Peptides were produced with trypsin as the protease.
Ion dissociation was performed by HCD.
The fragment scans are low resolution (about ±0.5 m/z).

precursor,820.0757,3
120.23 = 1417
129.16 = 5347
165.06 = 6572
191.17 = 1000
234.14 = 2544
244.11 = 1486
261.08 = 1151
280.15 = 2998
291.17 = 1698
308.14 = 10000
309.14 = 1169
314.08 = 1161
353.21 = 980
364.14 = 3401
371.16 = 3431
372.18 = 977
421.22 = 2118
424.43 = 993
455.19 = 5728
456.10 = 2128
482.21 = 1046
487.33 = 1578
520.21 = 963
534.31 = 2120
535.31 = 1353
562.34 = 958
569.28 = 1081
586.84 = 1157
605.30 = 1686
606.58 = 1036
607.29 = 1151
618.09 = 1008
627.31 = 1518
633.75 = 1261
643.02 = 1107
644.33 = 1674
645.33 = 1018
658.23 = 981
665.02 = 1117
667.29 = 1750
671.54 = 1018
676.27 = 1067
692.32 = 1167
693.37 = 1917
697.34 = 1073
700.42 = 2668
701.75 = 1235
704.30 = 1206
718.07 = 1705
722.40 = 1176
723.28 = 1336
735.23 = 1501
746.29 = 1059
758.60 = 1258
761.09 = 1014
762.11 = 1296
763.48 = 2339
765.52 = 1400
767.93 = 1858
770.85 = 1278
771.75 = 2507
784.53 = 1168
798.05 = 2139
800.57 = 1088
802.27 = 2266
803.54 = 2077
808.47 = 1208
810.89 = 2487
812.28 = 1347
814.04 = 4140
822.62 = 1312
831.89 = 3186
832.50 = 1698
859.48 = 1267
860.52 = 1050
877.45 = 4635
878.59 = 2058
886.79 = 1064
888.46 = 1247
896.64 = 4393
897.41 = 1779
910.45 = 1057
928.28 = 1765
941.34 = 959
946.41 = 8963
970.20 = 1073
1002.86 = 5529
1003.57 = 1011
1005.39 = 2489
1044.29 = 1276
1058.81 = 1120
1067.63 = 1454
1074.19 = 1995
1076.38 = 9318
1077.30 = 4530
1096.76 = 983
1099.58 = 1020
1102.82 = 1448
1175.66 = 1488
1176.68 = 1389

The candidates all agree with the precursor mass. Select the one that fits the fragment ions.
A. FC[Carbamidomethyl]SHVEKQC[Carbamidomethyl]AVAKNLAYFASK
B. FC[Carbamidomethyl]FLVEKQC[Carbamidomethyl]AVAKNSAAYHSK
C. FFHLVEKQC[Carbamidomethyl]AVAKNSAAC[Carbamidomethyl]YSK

The answer is FC[Carbamidomethyl]FLVEKQC[Carbamidomethyl]AVAKNSAAYHSK, option B. Matched b and y ions by option: 9 for A, 22 for B and 3 for C.

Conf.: almost certain
Fragment annotation: 234.14 -> y2, 371.16 -> y3, 534.31 -> y4, 605.30 -> y5, 676.27 -> y6, 763.48 -> y7, 877.45 -> y8, 1175.66 -> y11, 767.93 -> y14++, 831.89 -> y15++, 896.64 -> y16++, 946.41 -> y17++, 1002.86 -> y18++, 1076.38 -> y19++, 308.14 -> b2, 455.19 -> b3, 667.29 -> b5, 129.16 -> y1-H2O, 353.21 -> y3-H2O, 280.15 -> a2, 814.04 -> precursor-H2O+++, 372.18 -> y3 13C, 456.10 -> b3 13C, 878.59 -> y8 13C, 1176.68 -> y11 13C